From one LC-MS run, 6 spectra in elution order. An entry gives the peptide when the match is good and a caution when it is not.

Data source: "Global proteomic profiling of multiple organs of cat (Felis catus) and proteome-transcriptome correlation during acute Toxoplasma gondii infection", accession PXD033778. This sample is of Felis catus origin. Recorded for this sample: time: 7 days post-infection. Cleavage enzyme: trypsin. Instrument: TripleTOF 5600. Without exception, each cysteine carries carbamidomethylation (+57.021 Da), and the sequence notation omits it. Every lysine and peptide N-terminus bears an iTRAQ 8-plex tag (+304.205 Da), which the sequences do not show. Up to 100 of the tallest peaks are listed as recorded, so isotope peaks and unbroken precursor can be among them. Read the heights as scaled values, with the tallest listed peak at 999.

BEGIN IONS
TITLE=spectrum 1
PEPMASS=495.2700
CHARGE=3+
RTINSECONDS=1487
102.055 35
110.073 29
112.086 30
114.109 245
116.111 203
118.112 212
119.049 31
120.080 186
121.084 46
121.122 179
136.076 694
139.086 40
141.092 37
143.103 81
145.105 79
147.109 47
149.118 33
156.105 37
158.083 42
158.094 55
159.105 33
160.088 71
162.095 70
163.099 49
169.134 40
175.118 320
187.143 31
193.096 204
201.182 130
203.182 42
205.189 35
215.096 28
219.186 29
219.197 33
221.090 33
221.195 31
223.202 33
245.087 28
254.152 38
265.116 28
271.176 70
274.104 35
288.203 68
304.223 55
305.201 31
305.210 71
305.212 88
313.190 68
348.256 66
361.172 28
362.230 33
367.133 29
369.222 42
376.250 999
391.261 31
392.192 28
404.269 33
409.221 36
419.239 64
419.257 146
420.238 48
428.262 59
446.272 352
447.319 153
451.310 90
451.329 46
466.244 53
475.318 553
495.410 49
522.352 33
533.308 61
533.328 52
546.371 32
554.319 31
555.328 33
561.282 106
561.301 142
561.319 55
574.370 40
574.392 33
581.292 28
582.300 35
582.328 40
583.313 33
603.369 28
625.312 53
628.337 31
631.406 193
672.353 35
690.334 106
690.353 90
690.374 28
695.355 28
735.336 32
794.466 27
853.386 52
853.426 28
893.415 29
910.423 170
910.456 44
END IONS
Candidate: AVVGYEDGTIR (confident)
Modifications: only the fixed ones
Formula: C58[13C]7H106N17[15N]O21
Calculated monoisotopic mass: 1482.7985 Da
Observed mass: 1482.788 Da
Fragment assignments: 175.118 y_1, 288.203 y_2, 446.272 y_4, 561.301 y_5, 690.334 y_6, 910.423 y_8, 376.250 b_1, 475.318 b_2, 574.392 b_3, 631.406 b_4, 794.466 b_5, 158.094 y_1-NH3, 271.176 y_2-NH3, 428.262 y_4-H2O, 893.415 y_8-NH3, 348.256 a_1, 447.319 a_2, 193.096 internal GY-CO, 221.090 internal GY, 274.104 internal DGT, 102.055 imm. E, 112.086 imm. R-NH3, 136.076 imm. Y, 305.212 whole tag, 114.109 tag reporter, 116.111 tag reporter, 118.112 tag reporter, 121.122 tag reporter

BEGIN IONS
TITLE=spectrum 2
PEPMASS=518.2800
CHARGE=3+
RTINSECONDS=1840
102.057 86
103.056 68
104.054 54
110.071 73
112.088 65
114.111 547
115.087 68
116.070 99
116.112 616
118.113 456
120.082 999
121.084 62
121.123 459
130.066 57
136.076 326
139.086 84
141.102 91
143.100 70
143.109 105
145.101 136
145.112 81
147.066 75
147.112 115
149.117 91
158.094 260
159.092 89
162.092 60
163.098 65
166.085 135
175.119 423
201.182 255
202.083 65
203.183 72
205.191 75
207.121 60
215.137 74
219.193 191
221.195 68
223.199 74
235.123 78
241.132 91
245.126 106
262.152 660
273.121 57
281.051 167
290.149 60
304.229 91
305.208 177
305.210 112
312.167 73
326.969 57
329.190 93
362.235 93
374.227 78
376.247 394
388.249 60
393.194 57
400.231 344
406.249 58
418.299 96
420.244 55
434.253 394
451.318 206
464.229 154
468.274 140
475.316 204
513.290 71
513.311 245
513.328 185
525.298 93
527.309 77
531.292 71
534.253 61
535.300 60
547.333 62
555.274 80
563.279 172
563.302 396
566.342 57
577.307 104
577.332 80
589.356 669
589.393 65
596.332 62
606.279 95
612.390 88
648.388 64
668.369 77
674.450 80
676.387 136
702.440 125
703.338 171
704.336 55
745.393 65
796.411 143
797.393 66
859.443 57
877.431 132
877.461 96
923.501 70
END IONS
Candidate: EELSNVLAAM(+15.99)R (confident)
Modifications: oxidation on M10
Formula: C58[13C]7H113N18[15N]O22S
Calculated monoisotopic mass: 1551.8233 Da
Observed mass: 1551.818 Da
Fragment assignments: 175.119 y_1, 393.194 y_3, 464.229 y_4, 577.307 y_5, 434.253 b_1, 563.302 b_2, 676.387 b_3, 877.461 b_5, 158.094 y_1-NH3, 400.231 y_4-CH4SO, 745.393 b_4-H2O, 859.443 b_5-H2O, 535.300 a_2, 648.388 a_3, 102.057 imm. E, 104.054 imm. M, 112.088 imm. R-NH3, 114.111 tag reporter, 116.112 tag reporter, 118.113 tag reporter, 121.123 tag reporter

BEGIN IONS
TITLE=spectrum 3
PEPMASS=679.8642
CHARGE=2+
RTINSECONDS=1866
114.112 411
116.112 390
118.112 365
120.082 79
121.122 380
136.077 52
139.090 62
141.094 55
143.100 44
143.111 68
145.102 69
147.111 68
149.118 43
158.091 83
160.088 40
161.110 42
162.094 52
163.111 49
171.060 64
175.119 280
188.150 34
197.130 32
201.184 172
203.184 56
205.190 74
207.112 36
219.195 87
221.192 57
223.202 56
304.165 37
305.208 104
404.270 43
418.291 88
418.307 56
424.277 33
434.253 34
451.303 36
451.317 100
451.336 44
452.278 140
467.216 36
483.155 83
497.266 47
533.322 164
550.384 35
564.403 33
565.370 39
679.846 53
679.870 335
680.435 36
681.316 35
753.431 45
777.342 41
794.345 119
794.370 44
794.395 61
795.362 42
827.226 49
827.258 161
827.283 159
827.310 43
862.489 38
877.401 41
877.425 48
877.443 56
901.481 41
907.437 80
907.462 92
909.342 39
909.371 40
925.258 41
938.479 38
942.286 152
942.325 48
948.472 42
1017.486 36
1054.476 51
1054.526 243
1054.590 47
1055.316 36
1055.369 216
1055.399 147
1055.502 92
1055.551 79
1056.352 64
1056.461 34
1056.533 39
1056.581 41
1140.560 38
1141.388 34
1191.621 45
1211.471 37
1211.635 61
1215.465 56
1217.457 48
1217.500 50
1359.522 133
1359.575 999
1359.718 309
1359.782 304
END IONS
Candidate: FLPTEYER (probable)
Modifications: only the fixed ones
Formula: C56[13C]7H95N14[15N]O18
Calculated monoisotopic mass: 1357.7185 Da
Observed mass: 1357.714 Da
Fragment assignments: 175.119 y_1, 304.165 y_2, 467.216 y_3, 794.370 y_6, 907.462 y_7, 452.278 b_1, 565.370 b_2, 1055.551 b_6, 158.091 y_1-NH3, 777.342 y_6-NH3, 679.870 precursor²⁺, 136.077 imm. Y, 114.112 tag reporter, 116.112 tag reporter, 118.112 tag reporter, 121.122 tag reporter

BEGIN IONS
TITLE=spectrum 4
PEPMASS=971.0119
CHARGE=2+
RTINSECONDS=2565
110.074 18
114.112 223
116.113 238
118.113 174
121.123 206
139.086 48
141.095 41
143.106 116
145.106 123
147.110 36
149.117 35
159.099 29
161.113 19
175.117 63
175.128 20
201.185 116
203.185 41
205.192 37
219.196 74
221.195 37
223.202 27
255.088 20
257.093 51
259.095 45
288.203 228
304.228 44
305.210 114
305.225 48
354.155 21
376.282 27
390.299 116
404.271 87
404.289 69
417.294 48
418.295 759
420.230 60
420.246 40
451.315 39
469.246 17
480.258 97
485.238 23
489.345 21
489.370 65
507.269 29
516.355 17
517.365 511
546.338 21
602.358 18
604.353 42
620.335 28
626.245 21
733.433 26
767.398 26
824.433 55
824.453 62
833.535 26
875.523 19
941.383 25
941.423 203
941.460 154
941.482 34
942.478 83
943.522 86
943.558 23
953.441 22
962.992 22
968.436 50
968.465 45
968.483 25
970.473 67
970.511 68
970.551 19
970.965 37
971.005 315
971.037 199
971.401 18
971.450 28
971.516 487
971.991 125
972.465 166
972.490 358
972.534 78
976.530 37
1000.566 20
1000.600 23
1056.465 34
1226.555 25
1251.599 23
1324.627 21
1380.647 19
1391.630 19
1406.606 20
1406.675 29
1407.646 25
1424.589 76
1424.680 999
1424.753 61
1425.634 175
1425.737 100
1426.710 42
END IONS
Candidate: LVPTGLDFGQEGFTR (confident)
Modifications: only the fixed ones
Formula: C81[13C]7H137N22[15N]O26
Calculated monoisotopic mass: 1940.0310 Da
Observed mass: 1940.009 Da
Fragment assignments: 175.117 y_1, 480.258 y_4, 941.460 y_8, 1056.465 y_9, 1424.680 y_13, 418.295 b_1, 517.365 b_2, 1000.600 b_7, 1406.675 y_13-H2O, 1407.646 y_13-NH3, 390.299 a_1, 489.370 a_2, 114.112 tag reporter, 116.113 tag reporter, 118.113 tag reporter, 121.123 tag reporter

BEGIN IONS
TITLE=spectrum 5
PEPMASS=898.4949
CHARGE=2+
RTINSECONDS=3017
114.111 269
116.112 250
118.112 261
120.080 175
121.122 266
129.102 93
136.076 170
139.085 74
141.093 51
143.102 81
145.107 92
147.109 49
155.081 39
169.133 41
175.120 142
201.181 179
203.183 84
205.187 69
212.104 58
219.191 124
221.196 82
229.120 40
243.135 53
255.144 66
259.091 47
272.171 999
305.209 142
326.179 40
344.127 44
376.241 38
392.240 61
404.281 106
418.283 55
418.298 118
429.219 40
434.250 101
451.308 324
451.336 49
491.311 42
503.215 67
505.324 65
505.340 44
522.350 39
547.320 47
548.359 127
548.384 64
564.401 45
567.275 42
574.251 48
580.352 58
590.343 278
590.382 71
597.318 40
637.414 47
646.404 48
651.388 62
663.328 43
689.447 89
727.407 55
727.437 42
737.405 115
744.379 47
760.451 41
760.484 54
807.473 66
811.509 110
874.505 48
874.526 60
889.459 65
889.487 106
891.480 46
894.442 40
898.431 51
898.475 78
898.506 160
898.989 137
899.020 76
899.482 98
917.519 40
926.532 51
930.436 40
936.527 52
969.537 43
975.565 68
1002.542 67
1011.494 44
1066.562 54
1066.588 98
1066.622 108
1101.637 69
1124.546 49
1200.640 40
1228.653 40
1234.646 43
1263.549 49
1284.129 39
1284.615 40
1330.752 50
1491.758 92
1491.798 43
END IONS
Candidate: LGDFPYVSILDPR (probable)
Modifications: only the fixed ones
Formula: C77[13C]7H130N19[15N]O23
Calculated monoisotopic mass: 1794.9823 Da
Observed mass: 1794.975 Da
Fragment assignments: 175.120 y_1, 272.171 y_2, 418.298 b_1, 590.343 b_3, 737.405 b_4, 255.144 y_2-NH3, 889.487 precursor-H2O²⁺, 136.076 imm. Y, 114.111 tag reporter, 116.112 tag reporter, 118.112 tag reporter, 121.122 tag reporter

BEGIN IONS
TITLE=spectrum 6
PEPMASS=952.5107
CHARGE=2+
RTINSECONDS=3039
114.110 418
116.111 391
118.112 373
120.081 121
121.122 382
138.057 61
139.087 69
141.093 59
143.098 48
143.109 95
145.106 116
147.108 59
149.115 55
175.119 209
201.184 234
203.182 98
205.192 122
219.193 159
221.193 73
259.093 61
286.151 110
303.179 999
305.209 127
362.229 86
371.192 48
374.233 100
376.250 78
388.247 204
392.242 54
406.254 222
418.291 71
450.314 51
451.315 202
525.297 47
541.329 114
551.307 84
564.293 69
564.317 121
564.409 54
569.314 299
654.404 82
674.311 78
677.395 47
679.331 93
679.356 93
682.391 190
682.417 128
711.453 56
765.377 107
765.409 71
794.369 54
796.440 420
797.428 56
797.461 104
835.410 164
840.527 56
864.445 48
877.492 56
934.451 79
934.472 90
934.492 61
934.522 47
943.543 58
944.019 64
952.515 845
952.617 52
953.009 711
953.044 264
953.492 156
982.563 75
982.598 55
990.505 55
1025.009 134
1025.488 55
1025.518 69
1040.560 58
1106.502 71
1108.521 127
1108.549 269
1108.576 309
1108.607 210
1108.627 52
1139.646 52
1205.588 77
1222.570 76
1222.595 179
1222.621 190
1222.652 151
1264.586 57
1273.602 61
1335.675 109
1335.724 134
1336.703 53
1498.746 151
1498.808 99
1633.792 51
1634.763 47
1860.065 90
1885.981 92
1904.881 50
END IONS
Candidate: TYINPFVSFLDQR (likely) or TYINPFVSFIDQR (unlikely)
The I/L forms fit the peaks equally well.
Observed mass: 1903.007 Da
Fragment assignments (top candidate): 175.119 y_1, 303.179 y_2, 765.377 y_6, 864.445 y_7, 1108.576 y_9, 1222.621 y_10, 1335.724 y_11, 1498.746 y_12, 406.254 b_1, 569.314 b_2, 682.417 b_3, 796.440 b_4, 1040.560 b_6, 1139.646 b_7, 286.151 y_2-NH3, 1205.588 y_10-NH3, 551.307 b_2-H2O, 541.329 a_2, 654.404 a_3, 944.019 precursor-NH3²⁺, 952.515 precursor²⁺, 305.209 whole tag, 114.110 tag reporter, 116.111 tag reporter, 118.112 tag reporter, 121.122 tag reporter, 953.009 precursor²⁺+i